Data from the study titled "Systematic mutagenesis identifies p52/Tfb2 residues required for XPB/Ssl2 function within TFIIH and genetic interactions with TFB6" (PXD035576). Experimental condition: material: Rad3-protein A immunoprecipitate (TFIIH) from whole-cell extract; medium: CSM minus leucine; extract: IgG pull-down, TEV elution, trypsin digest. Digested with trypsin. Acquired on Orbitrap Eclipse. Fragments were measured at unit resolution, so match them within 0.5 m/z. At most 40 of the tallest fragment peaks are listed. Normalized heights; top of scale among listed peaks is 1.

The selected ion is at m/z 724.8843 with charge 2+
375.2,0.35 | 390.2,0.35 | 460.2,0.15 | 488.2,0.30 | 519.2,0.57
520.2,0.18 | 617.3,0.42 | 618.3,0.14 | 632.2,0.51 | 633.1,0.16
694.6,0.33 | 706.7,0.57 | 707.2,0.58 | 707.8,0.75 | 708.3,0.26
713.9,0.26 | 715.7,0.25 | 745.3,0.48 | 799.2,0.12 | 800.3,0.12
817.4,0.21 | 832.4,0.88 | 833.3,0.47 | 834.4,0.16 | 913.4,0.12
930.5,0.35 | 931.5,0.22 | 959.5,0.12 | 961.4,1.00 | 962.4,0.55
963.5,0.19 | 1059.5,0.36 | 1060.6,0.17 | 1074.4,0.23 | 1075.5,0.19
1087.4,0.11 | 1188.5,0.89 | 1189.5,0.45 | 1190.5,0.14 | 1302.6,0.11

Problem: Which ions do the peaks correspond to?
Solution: 375.2 b3, 390.2 y3, 460.2 a4, 488.2 b4, 519.2 y4, 520.2 y4 13C, 617.3 b5, 618.3 b5 13C, 632.2 y5, 633.1 y5 13C, 715.7 prec-H2O 2+, 745.3 y6, 800.3 b7-NH3, 817.4 b7, 832.4 y7, 833.3 y7 13C, 913.4 b8-NH3, 930.5 b8, 931.5 b8 13C, 961.4 y8, 962.4 y8 13C, 1059.5 b9, 1060.6 b9 13C, 1074.4 y9, 1075.5 y9 13C, 1188.5 y10, 1189.5 y10 13C, 1302.6 b11

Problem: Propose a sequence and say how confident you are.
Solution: FINIESLLENEK
Assignment confidence: 99%

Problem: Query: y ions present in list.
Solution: y3, y4, y5, y6, y7, y8, y9 and y10.

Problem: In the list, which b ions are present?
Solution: b3, b4, b5, b7, b8, b9 and b11.